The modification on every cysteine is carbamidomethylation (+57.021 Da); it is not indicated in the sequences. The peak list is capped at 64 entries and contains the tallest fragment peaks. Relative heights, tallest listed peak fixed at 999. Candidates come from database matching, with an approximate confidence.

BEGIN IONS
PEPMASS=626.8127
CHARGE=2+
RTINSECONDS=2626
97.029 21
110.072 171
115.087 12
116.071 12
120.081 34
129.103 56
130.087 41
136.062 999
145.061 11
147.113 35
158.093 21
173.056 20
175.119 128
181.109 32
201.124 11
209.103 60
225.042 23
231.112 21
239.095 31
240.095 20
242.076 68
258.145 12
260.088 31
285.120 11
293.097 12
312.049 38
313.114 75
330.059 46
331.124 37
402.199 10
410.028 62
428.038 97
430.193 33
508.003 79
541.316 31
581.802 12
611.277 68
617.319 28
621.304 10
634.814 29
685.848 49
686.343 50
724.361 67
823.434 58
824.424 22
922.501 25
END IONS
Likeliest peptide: DGSAVVLGYTDR (0.99)
PTMs: none
Molecular formula: C53H85N15O20
Precursor mass error: +1.1 ppm
Explained intensity: 24%
Bond coverage: 7 of 11
Measured neutral mass: 1251.611 Da
Ions assigned: {"145.061": "a2", "158.093": "y1-17", "173.056": "b2", "175.119": "y1", "242.076": "b3-18", "258.145": "int. SAV", "260.088": "b3", "313.114": "b4-18", "331.124": "b4", "402.199": "a5", "430.193": "b5", "611.277": "y5", "724.361": "y6", "823.434": "y7", "922.501": "y8"}

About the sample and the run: This one is from Klebsiella pneumoniae. Conditions of this sample: extract: phosphopeptide enrichment. Proteolysis: trypsin. The data come from TripleTOF 5600.